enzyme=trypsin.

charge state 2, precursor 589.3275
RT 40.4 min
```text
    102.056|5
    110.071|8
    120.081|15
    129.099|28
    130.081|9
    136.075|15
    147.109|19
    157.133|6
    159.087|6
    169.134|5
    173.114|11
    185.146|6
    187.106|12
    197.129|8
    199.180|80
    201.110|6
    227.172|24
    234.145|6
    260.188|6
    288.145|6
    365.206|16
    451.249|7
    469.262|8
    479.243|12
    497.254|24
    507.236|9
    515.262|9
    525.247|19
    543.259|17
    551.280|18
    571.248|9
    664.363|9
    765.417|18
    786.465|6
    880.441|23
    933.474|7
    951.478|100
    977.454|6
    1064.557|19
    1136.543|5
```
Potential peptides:
1) IIADTLGEFAK	confident
Modifications: none | Elemental formula: C54H88N12O17 | Monoisotopic mass: 1176.6390 Da | Share of listed intensity explained: 51% | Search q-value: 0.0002 | Measured neutral mass: 1176.640 Da | Order not fixed by the main ion series: G7-K11
Labelled peaks:
```text
    102.056|5 E immonium
    110.071|8 unassigned
    120.081|15 F immonium
    129.099|28 unassigned
    130.081|9 unassigned
    136.075|15 unassigned
    147.109|19 unassigned
    157.133|6 unassigned
    159.087|6 unassigned
    169.134|5 unassigned
    173.114|11 unassigned
    185.146|6 unassigned
    187.106|12 unassigned
    197.129|8 unassigned
    199.180|80 a2
    201.110|6 unassigned
    227.172|24 b2
    234.145|6 unassigned
    260.188|6 unassigned
    288.145|6 unassigned
    365.206|16 unassigned
    451.249|7 unassigned
    469.262|8 unassigned
    479.243|12 unassigned
    497.254|24 unassigned
    507.236|9 unassigned
    515.262|9 unassigned
    525.247|19 unassigned
    543.259|17 unassigned
    551.280|18 y5
    571.248|9 unassigned
    664.363|9 y6
    765.417|18 y7
    786.465|6 unassigned
    880.441|23 y8
    933.474|7 y9-H2O
    951.478|100 y9
    977.454|6 unassigned
    1064.557|19 y10
    1136.543|5 unassigned
```